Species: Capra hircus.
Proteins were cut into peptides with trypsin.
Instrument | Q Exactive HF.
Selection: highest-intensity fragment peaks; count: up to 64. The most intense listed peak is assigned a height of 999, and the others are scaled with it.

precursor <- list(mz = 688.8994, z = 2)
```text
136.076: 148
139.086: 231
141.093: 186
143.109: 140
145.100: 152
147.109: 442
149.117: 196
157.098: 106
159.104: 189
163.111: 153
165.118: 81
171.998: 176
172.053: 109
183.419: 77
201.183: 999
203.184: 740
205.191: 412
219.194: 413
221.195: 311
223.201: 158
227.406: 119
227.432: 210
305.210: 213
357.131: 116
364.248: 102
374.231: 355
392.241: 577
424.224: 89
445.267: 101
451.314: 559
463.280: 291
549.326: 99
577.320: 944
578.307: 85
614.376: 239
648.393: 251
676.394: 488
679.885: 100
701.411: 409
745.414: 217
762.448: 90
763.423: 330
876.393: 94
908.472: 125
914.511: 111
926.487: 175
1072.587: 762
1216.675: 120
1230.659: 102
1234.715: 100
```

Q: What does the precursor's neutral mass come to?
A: 1375.784 Da = 2 × (m/z − 1.00728).

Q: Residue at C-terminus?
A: Lysine (K)

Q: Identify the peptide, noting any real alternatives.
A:
  (itraq8)-SANVSYK(itraq8) (0.99)

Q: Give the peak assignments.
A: 136.08 -> immonium Y; 305.21 -> whole tag; 364.25 -> a1; 392.24 -> b1; 445.27 -> b2-18; 451.31 -> y1; 463.28 -> b2; 549.33 -> a3; 577.32 -> b3; 614.38 -> y2; 648.39 -> a4; 676.39 -> b4; 679.89 -> precursor-18^2+; 701.41 -> y3; 745.41 -> b5-18; 763.42 -> b5; 908.47 -> b6-18; 914.51 -> y5; 926.49 -> b6

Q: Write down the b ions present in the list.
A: b1, b2, b3, b4, b5 and b6.